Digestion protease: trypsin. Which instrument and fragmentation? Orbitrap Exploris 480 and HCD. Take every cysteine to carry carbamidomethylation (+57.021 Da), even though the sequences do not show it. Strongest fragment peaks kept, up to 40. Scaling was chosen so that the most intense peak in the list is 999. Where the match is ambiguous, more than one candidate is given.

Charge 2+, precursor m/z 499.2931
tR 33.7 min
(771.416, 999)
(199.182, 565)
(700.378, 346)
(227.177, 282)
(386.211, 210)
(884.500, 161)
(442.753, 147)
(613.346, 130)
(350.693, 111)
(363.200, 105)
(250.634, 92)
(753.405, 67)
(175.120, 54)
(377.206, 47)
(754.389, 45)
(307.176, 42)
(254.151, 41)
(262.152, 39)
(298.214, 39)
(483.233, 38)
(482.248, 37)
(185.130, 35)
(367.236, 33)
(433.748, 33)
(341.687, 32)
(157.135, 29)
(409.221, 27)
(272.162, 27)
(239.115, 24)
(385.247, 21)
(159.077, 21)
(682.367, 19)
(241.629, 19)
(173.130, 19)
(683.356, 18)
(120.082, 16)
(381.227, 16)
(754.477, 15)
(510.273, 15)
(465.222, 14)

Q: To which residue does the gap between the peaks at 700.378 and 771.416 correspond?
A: The difference is 71.038, which corresponds to alanine (A), residue mass 71.037.

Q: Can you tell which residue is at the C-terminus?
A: Residue: arginine (R).

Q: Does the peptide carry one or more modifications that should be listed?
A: Nope.

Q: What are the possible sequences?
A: LLASLHTSR (confidence 99%)

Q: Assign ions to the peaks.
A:
y1	175.12
y2	262.15
y3	363.20
y4^2+	250.63
y5	613.35
y5^2+	307.18
y6	700.38
y6^2+	350.69
y7	771.42
y7^2+	386.21
y8	884.50
y8^2+	442.75
b2	227.18
b3	298.21
b4	385.25
y4-H2O	482.25
y4-NH3	483.23
y4-H2O^2+	241.63
y6-H2O	682.37
y6-NH3	683.36
y6-H2O^2+	341.69
y7-H2O	753.41
y7-NH3	754.39
y7-H2O^2+	377.21
y8-H2O^2+	433.75
b4-H2O	367.24
a2	199.18
internal LA-CO	157.14
internal AS	159.08
internal LA	185.13
internal HT	239.12
internal LAS-H2O	254.15
internal LAS	272.16
internal ASLH	409.22

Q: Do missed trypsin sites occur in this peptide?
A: There are none.

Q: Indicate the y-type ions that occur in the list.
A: y1, y2, y3, y4, y5, y6, y7 and y8.